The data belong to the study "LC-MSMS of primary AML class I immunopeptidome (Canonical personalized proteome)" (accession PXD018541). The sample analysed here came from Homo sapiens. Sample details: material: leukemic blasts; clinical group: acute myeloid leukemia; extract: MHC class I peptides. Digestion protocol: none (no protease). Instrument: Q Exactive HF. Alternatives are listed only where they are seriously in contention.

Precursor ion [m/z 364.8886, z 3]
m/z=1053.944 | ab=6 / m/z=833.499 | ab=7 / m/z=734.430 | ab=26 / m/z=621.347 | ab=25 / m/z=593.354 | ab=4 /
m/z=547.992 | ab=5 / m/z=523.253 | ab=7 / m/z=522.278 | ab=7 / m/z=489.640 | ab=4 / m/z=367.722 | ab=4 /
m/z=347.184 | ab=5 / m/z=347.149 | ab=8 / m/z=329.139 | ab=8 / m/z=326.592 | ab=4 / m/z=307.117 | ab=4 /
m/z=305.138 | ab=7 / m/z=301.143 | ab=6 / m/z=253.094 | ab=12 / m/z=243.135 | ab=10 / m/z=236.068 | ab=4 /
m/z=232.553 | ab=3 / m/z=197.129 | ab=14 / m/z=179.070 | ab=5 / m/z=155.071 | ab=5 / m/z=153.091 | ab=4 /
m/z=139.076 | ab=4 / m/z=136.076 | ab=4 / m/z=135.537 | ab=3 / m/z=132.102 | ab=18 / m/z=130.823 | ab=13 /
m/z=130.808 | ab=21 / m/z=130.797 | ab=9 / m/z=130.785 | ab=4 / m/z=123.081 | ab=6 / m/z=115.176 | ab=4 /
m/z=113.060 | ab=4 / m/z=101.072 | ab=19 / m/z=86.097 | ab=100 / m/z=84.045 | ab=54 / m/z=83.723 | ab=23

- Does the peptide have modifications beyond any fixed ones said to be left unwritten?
  No modification to report.

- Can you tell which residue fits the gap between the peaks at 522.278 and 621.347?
  Peak-to-peak difference 99.069; matches valine (V), residue mass 99.068.

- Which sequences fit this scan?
  - DHIRVIVQL: secure

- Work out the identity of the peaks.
  * 84.045 = immonium Q-NH3
* 86.097 = immonium L/I
* 101.072 = immonium Q
* 132.102 = y1
* 243.135 = y2-NH3
* 253.094 = b2
* 367.722 = b6 2+
* 522.278 = b4
* 593.354 = a5
* 621.347 = b5
* 734.430 = b6
* 833.499 = b7

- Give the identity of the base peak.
  Assignment for m/z 86.097: immonium L/I, i.e. the immonium ion of leucine or isoleucine.

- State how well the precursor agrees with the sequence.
  Calculation gives m/z 364.8890, hence an error of -1.1 ppm.

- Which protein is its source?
  Protein zer-1 homolog (ZER1, Q7Z7L7), residues 237 to 245.

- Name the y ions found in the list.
  y1.